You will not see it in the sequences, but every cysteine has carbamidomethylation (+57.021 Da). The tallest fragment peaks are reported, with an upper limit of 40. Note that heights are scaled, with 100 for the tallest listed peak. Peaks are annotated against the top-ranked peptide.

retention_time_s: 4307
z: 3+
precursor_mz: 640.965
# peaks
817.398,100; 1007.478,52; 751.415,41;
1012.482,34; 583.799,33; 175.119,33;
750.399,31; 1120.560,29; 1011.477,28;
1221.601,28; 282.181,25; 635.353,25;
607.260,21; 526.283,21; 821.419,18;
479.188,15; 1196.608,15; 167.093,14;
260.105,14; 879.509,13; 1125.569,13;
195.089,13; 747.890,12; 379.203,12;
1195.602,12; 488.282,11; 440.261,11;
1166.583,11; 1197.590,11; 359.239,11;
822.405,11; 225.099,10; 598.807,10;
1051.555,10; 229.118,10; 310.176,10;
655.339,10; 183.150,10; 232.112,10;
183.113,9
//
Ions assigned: 175.119 -> y1, 359.239 -> y3, 488.282 -> y4, 635.353 -> y5, 821.419 -> y7, 1007.478 -> y9, 1120.560 -> y10, 1221.601 -> y11, 260.105 -> b2, 232.112 -> a2
Match: VCTDSHTIGEADFEALR (almost certain, 99%)
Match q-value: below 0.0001 | Taxon: Cupriavidus metallidurans | Precursor neutral mass: 1919.873 Da

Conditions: Biological source: Cupriavidus metallidurans CH34. Sample details: medium: Tris-buffered mineral salt medium with sodium gluconate. Proteolysis: trypsin. Which instrument and fragmentation? Orbitrap Exploris 480 and HCD.